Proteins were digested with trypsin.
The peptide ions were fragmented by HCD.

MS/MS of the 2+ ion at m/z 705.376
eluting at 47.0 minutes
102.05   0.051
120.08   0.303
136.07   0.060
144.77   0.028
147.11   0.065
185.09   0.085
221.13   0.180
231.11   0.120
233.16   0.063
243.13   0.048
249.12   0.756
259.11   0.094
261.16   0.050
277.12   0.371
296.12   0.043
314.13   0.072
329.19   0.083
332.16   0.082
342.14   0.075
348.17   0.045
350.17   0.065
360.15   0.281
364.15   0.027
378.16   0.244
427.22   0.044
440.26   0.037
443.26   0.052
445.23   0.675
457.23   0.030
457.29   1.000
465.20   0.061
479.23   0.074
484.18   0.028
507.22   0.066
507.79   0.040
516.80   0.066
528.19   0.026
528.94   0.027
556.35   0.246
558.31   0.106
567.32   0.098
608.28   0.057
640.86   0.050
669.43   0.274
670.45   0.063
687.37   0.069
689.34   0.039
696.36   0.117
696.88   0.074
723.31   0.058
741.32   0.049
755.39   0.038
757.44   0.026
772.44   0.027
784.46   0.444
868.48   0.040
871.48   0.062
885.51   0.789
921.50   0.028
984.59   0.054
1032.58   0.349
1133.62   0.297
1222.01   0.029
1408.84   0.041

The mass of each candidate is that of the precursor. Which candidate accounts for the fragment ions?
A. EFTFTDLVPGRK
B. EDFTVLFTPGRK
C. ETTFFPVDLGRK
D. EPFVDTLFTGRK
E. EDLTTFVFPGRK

A
b and y ion matches: 14 for A, 3 for B, 3 for C, 2 for D and 3 for E.

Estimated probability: 99%
Identified fragments: 457.29 (y4) | 885.51 (y8) | 249.12 (a2) | 784.46 (y7) | 277.12 (b2) | 1032.58 (y9) | 120.08 (imm. F) | 1133.62 (y10) | 360.15 (b3-H2O) | 669.43 (y6) | 556.35 (y5) | 378.16 (b3) | 696.36 (precursor-H2O 2+) | 558.31 (y10-H2O 2+) | 567.32 (y10 2+) | 259.11 (b2-H2O) | 516.80 (y9 2+) | 507.22 (b4-H2O) | 147.11 (y1) | 350.17 (a3) | 465.20 (int. TFTD) | 608.28 (b5-H2O) | 443.26 (y8 2+) | 102.05 (a1) | 640.86 (y11 2+) | 507.79 (y9-H2O 2+) | 868.48 (y8-NH3) | 440.26 (y4-NH3) | 364.15 (int. FTD)